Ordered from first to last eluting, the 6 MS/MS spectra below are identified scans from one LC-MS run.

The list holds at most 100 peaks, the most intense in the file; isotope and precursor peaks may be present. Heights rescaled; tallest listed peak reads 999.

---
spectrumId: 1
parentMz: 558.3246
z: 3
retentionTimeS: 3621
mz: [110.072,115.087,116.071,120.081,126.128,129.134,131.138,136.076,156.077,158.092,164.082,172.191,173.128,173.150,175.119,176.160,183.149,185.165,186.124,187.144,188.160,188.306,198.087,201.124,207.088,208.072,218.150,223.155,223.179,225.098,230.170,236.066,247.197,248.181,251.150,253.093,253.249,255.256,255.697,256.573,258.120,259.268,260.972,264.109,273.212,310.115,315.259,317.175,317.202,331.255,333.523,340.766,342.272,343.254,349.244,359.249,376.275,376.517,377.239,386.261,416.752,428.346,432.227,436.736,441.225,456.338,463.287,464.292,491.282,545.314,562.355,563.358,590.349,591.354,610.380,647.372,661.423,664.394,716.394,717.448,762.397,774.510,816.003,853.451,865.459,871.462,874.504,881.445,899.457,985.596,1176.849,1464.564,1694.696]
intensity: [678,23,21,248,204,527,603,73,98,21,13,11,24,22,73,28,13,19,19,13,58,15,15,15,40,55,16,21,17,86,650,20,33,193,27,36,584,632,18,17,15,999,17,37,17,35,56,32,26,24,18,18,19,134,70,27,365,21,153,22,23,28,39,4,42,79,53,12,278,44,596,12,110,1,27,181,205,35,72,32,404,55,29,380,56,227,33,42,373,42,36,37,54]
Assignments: y1 (376.275), y2 (562.355), y3 (661.423), y4 (774.510), b1 (377.239), b2 (491.282), b3 (590.349), b4 (647.372), b5 (762.397), b6 (899.457), y1-NH3 (359.249), b6-H2O (881.445), b6-H2O++ (441.225), a1 (349.244), a2 (463.287), a6 (871.462), internal-HL-CO (223.155), internal-DH-CO (225.098), internal-HL (251.150), internal-DH (253.093), internal-GDH (310.115), immonium H (110.072), immonium F (120.081), intact tag (230.170), tag reporter (126.128), tag reporter (129.134), tag reporter (131.138), a2 13C (464.292), y2 13C (563.358), b3 13C (591.354)
Match: (tmt)-FNVGDHLVWK(tmt)
Confidence: 0.99
PTMs: a TMT 6/10/11-plex tag on the N-terminus and a TMT 6/10/11-plex tag on K10 | Error: +1.0 ppm | Protein: Phytocyanin domain-containing protein (KIW84_051134, A0A9D4WNC8) | Precursor neutral mass: 1671.952 Da

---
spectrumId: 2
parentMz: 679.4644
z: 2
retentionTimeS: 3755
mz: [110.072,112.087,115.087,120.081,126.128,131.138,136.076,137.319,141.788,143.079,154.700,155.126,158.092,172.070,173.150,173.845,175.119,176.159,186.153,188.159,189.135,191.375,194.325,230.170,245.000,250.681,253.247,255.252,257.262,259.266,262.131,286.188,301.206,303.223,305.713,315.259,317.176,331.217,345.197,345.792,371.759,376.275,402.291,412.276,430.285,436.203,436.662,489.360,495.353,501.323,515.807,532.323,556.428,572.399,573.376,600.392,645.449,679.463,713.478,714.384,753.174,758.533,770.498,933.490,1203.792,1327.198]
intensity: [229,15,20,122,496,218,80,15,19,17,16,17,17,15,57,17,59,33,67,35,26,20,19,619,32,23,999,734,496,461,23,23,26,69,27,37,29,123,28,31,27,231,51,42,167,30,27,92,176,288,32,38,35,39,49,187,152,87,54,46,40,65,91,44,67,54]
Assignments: y1 (376.275), y2 (489.360), y4 (645.449), y5 (758.533), b1 (331.217), b2 (430.285), b3 (501.323), b4 (600.392), b5 (713.478), b6 (770.498), b2-H2O (412.276), a1 (303.223), a2 (402.291), a4 (572.399), precursor++ (679.463), intact tag (230.170), tag reporter (126.128), tag reporter (131.138)
Match: (tmt)-TVAVIGVLK(tmt)
Confidence: 0.99
PTMs: a TMT 6/10/11-plex tag on the N-terminus and a TMT 6/10/11-plex tag on K9 | Error: +2.4 ppm | Protein: Beta-adaptin-like protein (KIW84_050802, A0A9D4WKR5) | Precursor neutral mass: 1356.914 Da

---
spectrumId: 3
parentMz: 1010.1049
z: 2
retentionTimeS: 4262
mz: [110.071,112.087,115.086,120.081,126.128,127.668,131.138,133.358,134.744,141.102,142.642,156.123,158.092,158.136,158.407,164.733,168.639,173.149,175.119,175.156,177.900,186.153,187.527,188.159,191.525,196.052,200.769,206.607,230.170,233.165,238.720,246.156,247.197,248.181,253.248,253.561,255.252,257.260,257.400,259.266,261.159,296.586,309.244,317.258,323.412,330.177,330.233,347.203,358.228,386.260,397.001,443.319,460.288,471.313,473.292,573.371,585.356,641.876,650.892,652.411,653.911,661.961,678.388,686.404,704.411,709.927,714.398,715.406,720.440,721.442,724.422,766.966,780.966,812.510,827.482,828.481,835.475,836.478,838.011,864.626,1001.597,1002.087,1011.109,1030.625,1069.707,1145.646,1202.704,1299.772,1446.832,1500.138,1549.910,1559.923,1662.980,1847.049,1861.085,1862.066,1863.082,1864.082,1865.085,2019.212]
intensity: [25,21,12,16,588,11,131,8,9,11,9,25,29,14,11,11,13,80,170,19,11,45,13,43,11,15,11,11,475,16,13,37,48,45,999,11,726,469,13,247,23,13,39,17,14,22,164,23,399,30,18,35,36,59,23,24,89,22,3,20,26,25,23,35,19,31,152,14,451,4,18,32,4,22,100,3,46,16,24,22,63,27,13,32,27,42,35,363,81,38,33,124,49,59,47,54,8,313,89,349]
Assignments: y1 (175.119), y2 (246.156), y3 (347.203), y4 (460.288), y5 (573.371), y6 (720.440), b1 (358.228), b2 (471.313), b3 (585.356), b4 (714.398), b5 (827.482), b7 (1299.772), b8 (1446.832), b9 (1559.923), y1-NH3 (158.092), y3-NH3 (330.177), b7-NH3++ (641.876), a1 (330.233), a2 (443.319), a4 (686.404), precursor-NH3++ (1001.597), precursor (2019.212), immonium R-NH3 (112.087), immonium F (120.081), intact tag (230.170), tag reporter (126.128), tag reporter (131.138), b4 13C (715.406), y6 13C (721.442), b5 13C (828.481)
Match: (tmt)-QINEIK(tmt)DFLLTAR
Confidence: 0.99
PTMs: a TMT 6/10/11-plex tag on the N-terminus and a TMT 6/10/11-plex tag on K6 | Error: +1.1 ppm | Protein: 60S ribosomal protein L38 (KIW84_015146, A0A9D5BPI7) | Precursor neutral mass: 2018.195 Da

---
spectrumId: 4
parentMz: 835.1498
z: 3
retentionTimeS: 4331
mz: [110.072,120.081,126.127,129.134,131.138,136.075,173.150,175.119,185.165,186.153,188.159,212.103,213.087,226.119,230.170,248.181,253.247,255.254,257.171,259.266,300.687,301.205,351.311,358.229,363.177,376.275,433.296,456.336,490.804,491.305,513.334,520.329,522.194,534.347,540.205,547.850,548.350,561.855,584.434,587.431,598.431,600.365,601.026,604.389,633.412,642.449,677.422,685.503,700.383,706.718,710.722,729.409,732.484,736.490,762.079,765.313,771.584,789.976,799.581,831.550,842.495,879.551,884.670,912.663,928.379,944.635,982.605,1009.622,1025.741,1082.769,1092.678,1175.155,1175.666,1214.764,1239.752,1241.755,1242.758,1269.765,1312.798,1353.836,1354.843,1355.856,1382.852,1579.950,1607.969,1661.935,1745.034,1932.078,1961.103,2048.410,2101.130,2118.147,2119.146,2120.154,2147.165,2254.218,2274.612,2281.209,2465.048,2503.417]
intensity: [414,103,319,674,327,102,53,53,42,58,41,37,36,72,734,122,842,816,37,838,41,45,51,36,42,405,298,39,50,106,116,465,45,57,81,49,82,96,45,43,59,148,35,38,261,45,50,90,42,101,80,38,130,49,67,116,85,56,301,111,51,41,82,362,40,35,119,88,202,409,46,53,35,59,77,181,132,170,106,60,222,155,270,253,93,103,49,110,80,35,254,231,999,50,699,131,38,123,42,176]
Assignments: y1 (376.275), y2 (513.334), y2++ (257.171), y3 (600.365), y3++ (300.687), y4 (729.409), y5 (842.495), b1 (587.431), b3 (799.581), b4 (912.663), b5 (1025.741), b6 (1082.769), b7++ (598.431), b11 (1661.935), a3 (771.584), a4 (884.670), precursor (2503.417), immonium H (110.072), intact tag (230.170), tag reporter (126.127), tag reporter (129.134), tag reporter (131.138)
Match: [+229.1629]-K[+229.1629]VLLLGLSC[+45.9877]DDLESHK[+229.1629]
Confidence: 0.90
Protein: thioredoxin-dependent peroxiredoxin (KIW84_072235, A0A9D4ZWX1) | Precursor neutral mass: 2502.428 Da

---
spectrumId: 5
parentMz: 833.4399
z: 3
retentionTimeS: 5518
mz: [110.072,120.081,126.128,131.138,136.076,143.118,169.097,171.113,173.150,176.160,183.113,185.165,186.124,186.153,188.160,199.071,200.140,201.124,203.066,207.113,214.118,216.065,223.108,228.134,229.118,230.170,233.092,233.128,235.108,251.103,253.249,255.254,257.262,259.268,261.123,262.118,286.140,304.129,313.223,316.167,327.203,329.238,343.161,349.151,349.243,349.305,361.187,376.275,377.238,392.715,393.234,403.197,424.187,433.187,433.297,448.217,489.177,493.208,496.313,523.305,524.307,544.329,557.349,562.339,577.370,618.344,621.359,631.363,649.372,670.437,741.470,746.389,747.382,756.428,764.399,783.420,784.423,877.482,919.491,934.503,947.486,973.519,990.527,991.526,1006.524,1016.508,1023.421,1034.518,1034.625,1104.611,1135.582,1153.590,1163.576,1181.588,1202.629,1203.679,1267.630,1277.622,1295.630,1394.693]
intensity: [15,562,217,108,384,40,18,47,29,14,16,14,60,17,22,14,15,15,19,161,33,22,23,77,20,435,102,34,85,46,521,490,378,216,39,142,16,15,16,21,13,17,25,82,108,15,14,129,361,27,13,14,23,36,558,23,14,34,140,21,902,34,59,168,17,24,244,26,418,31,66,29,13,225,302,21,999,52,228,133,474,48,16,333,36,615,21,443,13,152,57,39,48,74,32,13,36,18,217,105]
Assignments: y1 (376.275), y2 (433.297), y3 (562.339), y4 (649.372), y5 (764.399), y6 (877.482), y7 (934.503), y8 (991.526), y9 (1104.611), y10 (1203.679), b1 (377.238), b2 (524.307), b3 (621.359), b4 (784.423), b5 (947.486), b6 (1034.518), b7 (1181.588), b8 (1295.630), b9 (1394.693), y3-H2O (544.329), y4-H2O (631.363), y5-H2O (746.389), y8-H2O (973.519), b6-H2O (1016.508), b7-H2O (1163.576), b8-H2O (1277.622), a1 (349.243), a2 (496.313), a4 (756.428), a5 (919.491), a6 (1006.524), a7 (1153.590), a8 (1267.630), internal-LG-CO (143.118), internal-LG (171.113), internal-NV-CO (186.124), internal-LD-CO (201.124), internal-DS (203.066), internal-SF-CO (207.113), internal-NV (214.118), internal-YS-CO (223.108), internal-LGG (228.134), internal-LD (229.118), internal-YS-H2O (233.092), internal-PY-CO (233.128), internal-SF (235.108), internal-YS (251.103), internal-PY (261.123), internal-FN (262.118), internal-GLD (286.140), internal-NVL (327.203), internal-GGLD (343.161), internal-SFN (349.151), internal-FNV (361.187), internal-PYY (424.187), internal-SFNV (448.217), immonium F (120.081), immonium Y (136.076), intact tag (230.170), tag reporter (126.128), tag reporter (131.138)
Match: (tmt)-FFPYYSFNVLGGLDSEGK(tmt)
Confidence: 0.99
PTMs: a TMT 6/10/11-plex tag on the N-terminus and a TMT 6/10/11-plex tag on K18 | Error: +1.7 ppm | Protein: Proteasome subunit beta (KIW84_057504, A0A9D4X3D1) | Precursor neutral mass: 2497.298 Da

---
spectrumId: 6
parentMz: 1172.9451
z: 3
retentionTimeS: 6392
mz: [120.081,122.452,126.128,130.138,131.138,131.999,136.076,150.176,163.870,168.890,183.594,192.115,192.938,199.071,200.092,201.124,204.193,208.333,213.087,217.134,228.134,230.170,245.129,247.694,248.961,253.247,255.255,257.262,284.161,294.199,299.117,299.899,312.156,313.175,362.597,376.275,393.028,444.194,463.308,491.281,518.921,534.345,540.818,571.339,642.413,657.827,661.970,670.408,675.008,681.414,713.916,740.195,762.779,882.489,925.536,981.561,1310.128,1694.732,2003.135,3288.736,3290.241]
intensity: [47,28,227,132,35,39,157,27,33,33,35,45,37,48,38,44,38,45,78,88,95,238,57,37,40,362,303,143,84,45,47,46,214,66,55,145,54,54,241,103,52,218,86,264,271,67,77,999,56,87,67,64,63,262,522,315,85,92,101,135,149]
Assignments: y1 (376.275), y2 (463.308), y3 (534.345), y4 (681.414), y6 (925.536), b4 (571.339), b5 (670.408), b7 (882.489), b8 (981.561), a5 (642.413), internal-IS (201.124), internal-PD (213.087), internal-PF-CO (217.134), internal-LN (228.134), internal-PF (245.129), internal-VPD (312.156), immonium F (120.081), immonium Y (136.076), intact tag (230.170), tag reporter (126.128), tag reporter (130.138), tag reporter (131.138)
Match: [+229.1629]-GLNGVPDVVEC[+45.9877]SYVQSNIISELPFFASK[+229.1629]
Confidence: 0.90
Protein: Malate dehydrogenase (KIW84_044187, A0A9D5AQ33) | Precursor neutral mass: 3515.813 Da

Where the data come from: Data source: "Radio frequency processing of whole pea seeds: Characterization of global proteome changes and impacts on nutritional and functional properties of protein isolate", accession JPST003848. The biological material was derived from Lathyrus oleraceus subsp. oleraceus. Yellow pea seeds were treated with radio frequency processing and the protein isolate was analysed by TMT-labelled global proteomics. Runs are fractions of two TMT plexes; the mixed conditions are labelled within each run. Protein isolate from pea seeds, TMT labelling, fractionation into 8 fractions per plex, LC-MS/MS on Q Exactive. Conditions of this sample: material: seed protein isolate. Enzymatic digestion was performed using trypsin. These spectra were measured on Q Exactive.